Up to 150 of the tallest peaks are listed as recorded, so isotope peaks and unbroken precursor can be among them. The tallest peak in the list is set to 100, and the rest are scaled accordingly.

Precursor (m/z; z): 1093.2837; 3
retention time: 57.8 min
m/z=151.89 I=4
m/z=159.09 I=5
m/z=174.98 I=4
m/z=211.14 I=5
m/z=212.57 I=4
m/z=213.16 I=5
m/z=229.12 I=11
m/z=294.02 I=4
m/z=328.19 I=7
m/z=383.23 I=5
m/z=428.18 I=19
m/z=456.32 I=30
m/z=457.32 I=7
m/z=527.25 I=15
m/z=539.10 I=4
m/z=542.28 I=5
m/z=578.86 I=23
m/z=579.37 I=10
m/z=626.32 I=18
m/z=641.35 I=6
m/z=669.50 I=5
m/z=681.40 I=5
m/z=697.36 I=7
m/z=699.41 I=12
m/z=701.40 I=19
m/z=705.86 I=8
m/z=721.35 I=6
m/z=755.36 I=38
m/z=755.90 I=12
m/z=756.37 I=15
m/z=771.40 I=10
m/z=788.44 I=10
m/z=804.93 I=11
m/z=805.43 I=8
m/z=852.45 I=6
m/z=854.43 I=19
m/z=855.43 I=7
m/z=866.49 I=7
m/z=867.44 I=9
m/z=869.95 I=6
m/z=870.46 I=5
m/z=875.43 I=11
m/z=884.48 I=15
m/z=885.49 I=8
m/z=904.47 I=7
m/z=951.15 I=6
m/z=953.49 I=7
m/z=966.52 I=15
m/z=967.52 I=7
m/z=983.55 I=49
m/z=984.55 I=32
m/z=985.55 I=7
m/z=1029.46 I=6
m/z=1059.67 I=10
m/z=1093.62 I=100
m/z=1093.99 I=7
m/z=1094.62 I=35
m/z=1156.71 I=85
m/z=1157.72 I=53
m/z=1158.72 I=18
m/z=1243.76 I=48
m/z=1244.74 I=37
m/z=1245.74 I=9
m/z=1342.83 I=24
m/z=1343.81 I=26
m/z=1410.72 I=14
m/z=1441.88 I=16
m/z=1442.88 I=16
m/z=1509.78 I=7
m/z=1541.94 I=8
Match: IVSTLNAGQVPSQDVVEVVVSPPFVFLPLVK
ID confidence: fairly confident
Not ruled out: n/a
PTMs: none | Calculated mass: 3276.8374 Da | Precursor error: -2.5 ppm | From protein: Triosephosphate isomerase, cytosolic (LOC107830628, A0A1S4DK08) | Observed mass: 3276.829 Da | Order taken from the database: I1-V2, S3-A7, G8-Q9, P11-D14, V16-V18, P23-L27, P28-K31
Ion assignments: 456.32 is y4+ | 1059.67 is y9+ | 1156.71 is y10+ | 578.86 is y10++ | 1243.76 is y11+ | 1342.83 is y12+ | 1441.88 is y13+ | 213.16 is b2+ | 699.41 is b7+ | 884.48 is b9+ | 983.55 is b10+ | 1410.72 is b14+ | 1509.78 is b15+ | 383.23 is b4-H2O+ | 681.40 is b7-H2O+ | 866.49 is b9-H2O+ | 867.44 is b9-NH3+ | 966.52 is b10-NH3+ | 211.14 is int LP | 229.12 is int VE | 328.19 is int VVE | 428.18 is int PSQD | 527.25 is int PSQDV | 626.32 is int PSQDVV | 701.40 is int PPFVFL | 457.32 is y4+ isotope | 579.37 is y10++ isotope | 885.49 is b9+ isotope | 967.52 is b10-NH3+ isotope | 1157.72 is y10+ isotope | 1158.72 is y10+ 2nd isotope | 1442.88 is y13+ isotope

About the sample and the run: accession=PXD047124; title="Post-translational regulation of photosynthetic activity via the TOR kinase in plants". Species of origin: Nicotiana benthamiana. The sample: material: leaf; treatment: biotin labelling; time: 2 h; extract: streptavidin enrichment of biotinylated proteins. Proteins were digested with trypsin. MS instrument: Q Exactive | fragmentation: HCD.